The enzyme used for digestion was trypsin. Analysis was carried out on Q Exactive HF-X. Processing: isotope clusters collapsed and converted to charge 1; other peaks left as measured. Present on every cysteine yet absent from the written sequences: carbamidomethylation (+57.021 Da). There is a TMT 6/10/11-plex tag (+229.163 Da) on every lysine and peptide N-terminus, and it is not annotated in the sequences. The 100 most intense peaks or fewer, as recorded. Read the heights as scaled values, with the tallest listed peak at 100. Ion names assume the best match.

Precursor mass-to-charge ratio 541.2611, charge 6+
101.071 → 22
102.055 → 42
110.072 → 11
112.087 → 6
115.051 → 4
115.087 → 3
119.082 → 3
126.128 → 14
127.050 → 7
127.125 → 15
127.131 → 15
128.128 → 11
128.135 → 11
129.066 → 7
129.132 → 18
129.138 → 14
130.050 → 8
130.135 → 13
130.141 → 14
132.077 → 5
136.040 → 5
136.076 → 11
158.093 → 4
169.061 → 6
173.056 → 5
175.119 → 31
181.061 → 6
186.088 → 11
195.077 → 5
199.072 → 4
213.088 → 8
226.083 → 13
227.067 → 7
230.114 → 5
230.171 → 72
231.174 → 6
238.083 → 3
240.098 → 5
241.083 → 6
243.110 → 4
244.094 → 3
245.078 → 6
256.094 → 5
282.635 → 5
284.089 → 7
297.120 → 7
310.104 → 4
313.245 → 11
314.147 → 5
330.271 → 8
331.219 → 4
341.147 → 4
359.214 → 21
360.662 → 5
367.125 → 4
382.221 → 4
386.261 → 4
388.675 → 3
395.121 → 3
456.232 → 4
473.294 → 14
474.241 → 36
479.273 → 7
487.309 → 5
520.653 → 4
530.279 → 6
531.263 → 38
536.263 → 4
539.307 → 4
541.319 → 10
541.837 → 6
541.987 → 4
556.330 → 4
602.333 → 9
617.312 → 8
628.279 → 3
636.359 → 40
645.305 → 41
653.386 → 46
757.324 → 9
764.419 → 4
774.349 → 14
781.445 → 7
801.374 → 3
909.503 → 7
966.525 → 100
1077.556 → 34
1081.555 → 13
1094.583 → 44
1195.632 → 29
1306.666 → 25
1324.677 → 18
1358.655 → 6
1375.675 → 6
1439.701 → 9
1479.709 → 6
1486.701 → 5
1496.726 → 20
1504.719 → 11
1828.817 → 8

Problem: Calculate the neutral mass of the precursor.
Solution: 3241.523 Da; that is (m/z − 1.00728) times 6.

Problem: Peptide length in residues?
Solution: Its length is 24 residues.

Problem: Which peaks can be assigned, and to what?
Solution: 101.07 [Q immonium], 102.06 [E immonium], 112.09 [R-NH3 immonium], 126.13 [reporter ion], 127.13 [reporter ion], 127.13 [reporter ion], 128.13 [reporter ion], 128.14 [reporter ion], 129.13 [reporter ion], 129.14 [reporter ion], 130.14 [reporter ion], 130.14 [reporter ion], 158.09 [y1-NH3+], 173.06 [int(DG)], 175.12 [y1+], 186.09 [int(QG)], 226.08 [int(NE-H2O)], 227.07 [int(ED-H2O)], 230.11 [int(TQ)], 230.17 [cleaved tag], 231.17 [cleaved tag isotope], 243.11 [int(NQ)], 244.09 [int(NE)], 245.08 [int(ED)], 314.15 [int(QGQ)], 331.22 [y2+], 359.21 [b1+], 382.22 [int(PQR)], 456.23 [b2-H2O+], 473.29 [int(DK)], 474.24 [b2+], 479.27 [int(PPQR)], 487.31 [int(KE)], 531.26 [b3+], 539.31 [y4-NH3+], 556.33 [y4+], 602.33 [int(EDK)], 617.31 [a4+], 628.28 [b4-NH3+], 636.36 [y5-NH3+], 645.31 [b4+], 653.39 [y5+], 757.32 [b5-NH3+], 764.42 [y6-NH3+], 774.35 [b5+], 781.45 [y6+], 801.37 [b10-NH3++], 909.50 [y7+], 966.53 [y8+], 1077.56 [y9-NH3+], 1094.58 [y9+], 1195.63 [y10+], 1306.67 [y11-H2O+], 1324.68 [y11+], 1358.66 [b8-NH3+], 1375.68 [b8+], 1439.70 [y12+], 1479.71 [y13-NH3+], 1486.70 [b9-H2O+], 1496.73 [y13+], 1504.72 [b9+]

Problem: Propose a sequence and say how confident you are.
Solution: {"EDGNEEDKENQGDETQGQQPPQRR": "high, 99%"}

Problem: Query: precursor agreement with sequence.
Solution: The error is -0.2 ppm, given a calculated m/z of 541.2612.

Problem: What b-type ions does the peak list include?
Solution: b1, b2, b3, b4, b5, b8 and b9.